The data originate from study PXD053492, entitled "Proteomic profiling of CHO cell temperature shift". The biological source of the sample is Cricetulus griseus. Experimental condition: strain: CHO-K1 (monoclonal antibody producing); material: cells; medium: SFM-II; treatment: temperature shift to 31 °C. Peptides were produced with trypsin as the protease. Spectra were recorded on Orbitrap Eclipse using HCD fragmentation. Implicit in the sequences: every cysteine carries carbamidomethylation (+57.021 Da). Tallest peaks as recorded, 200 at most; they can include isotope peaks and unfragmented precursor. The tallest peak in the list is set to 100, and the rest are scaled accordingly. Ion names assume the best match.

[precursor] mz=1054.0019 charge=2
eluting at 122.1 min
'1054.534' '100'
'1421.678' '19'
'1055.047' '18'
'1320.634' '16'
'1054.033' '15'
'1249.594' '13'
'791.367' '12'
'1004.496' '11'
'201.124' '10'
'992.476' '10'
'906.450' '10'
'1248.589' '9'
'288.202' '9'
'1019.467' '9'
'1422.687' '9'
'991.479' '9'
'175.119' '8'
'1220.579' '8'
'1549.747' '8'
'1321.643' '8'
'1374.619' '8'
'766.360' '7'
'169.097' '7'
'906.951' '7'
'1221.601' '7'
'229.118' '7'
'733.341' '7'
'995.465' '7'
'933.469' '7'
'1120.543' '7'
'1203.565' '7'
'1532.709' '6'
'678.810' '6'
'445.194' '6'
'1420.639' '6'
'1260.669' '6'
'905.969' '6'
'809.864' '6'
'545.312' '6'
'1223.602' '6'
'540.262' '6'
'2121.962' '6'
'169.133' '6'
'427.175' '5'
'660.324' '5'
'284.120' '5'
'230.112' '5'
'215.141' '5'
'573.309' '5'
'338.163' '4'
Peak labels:
- y1, 175.119
- a2, 201.124
- b2, 229.118
- b4-H2O, 427.175
- b4, 445.194
- b5-H2O, 540.262
- y4, 545.312
- y5, 660.324
- y13-H2O++, 766.360
- y6, 791.367
- y8, 991.479
- y8 isotope, 992.476
- y9, 1120.543
- b11, 1203.565
- y10, 1249.594
- y11, 1320.634
- y11 isotope, 1321.643
- y12, 1421.678
- y12 isotope, 1422.687
- y13-NH3, 1532.709
- y13, 1549.747
What it could be:
1. DLESLQTAEQ(+0.98)SLMDLQER 80%